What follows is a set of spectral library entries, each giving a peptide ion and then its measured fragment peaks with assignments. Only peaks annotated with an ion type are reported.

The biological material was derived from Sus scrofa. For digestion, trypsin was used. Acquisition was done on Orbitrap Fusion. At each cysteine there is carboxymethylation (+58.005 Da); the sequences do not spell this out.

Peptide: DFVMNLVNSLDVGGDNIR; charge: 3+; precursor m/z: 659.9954
175.1193=6 [y1] 235.1078=41 [a2]
246.0909=7 [int(MN)] 263.1031=22 [b2]
316.1529=3 [int(SLD)] 327.2034=4 [int(NLV)]
345.1603=4 [int(VMN)] 359.1761=8 [int(MNL)]
362.1724=15 [b3] 402.2485=13 [y3]
430.1965=5 [int(NSLD)] 458.2443=6 [int(VMNL)]
574.2974=21 [y5] 607.2600=6 [b5]
614.2932=4 [y6-NH3] 631.3193=100 [y6]
703.3168=6 [b6-NH3] 720.3428=17 [b6]
730.3883=30 [y7] 802.3890=5 [b7-NH3]
819.4131=7 [b7] 827.4009=3 [y8-H2O]
845.4147=59 [y8] 958.4960=8 [y9]
1003.4604=3 [b9-NH3] 1020.4861=5 [b9]
1045.5308=7 [y10] 1159.5776=16 [y11]
ID confidence: firm